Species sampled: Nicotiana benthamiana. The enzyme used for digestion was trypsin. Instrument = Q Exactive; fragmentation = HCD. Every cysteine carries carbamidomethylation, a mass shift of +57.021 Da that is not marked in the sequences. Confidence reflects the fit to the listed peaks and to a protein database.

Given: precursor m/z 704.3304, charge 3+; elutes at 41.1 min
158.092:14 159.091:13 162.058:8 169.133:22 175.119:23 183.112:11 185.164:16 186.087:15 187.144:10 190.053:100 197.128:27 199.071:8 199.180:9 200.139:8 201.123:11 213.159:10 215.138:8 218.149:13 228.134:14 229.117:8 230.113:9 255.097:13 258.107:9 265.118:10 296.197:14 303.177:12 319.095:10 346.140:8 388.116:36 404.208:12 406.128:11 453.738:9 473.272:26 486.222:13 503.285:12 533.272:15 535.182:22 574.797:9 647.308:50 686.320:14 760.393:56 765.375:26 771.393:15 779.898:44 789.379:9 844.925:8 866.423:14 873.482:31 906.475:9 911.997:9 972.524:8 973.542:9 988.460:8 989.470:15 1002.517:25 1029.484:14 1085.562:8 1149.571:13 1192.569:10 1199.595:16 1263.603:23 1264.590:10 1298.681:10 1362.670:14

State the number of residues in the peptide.
Its length is 17 residues.

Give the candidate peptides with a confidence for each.
[Acetyl]-M[Oxidation]ESFPVVNM[Oxidation]ELLNTEQR
Match confidence: near certain, 99%
Competing matches: none

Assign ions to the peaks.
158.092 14 y1-NH3
159.091 13 n/a
162.058 8 a1
169.133 22 int(PV-CO)
175.119 23 y1
183.112 11 n/a
185.164 16 n/a
186.087 15 n/a
187.144 10 n/a
190.053 100 b1
197.128 27 int(PV)
199.071 8 n/a
199.180 9 n/a
200.139 8 int(LN-CO)
201.123 11 n/a
213.159 10 n/a
215.138 8 n/a
218.149 13 n/a
228.134 14 int(LN)
229.117 8 n/a
230.113 9 int(EQ-CO)
255.097 13 b2-CH4SO
258.107 9 int(EQ)
265.118 10 n/a
296.197 14 int(PVV)
303.177 12 y2
319.095 10 b2
346.140 8 n/a
388.116 36 b3-H2O
404.208 12 n/a
406.128 11 b3
453.738 9 n/a
473.272 26 n/a
486.222 13 n/a
503.285 12 n/a
533.272 15 y4
535.182 22 b4-H2O
574.797 9 n/a
647.308 50 y5
686.320 14 int(PVVNM[Oxidation]E)
760.393 56 y6
765.375 26 n/a
771.393 15 y13-NH3++
779.898 44 y13++
789.379 9 n/a
844.925 8 y14-NH3++
866.423 14 n/a
873.482 31 y7
906.475 9 n/a
911.997 9 n/a
972.524 8 n/a
973.542 9 n/a
988.460 8 n/a
989.470 15 n/a
1002.517 25 y8
1029.484 14 n/a
1085.562 8 y9-CH4SO
1149.571 13 y9
1192.569 10 n/a
1199.595 16 y10-CH4SO
1263.603 23 y10
1264.590 10 n/a
1298.681 10 n/a
1362.670 14 y11

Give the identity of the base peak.
Identity of m/z 190.053: b1 - the first residue (M), charge 1+.

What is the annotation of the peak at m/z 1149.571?
The ion y9 accounts for m/z 1149.571: the last 9 residues (MELLNTEQR), charge 1+.

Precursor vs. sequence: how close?
Error -0.8 ppm vs. calculated m/z 704.3310.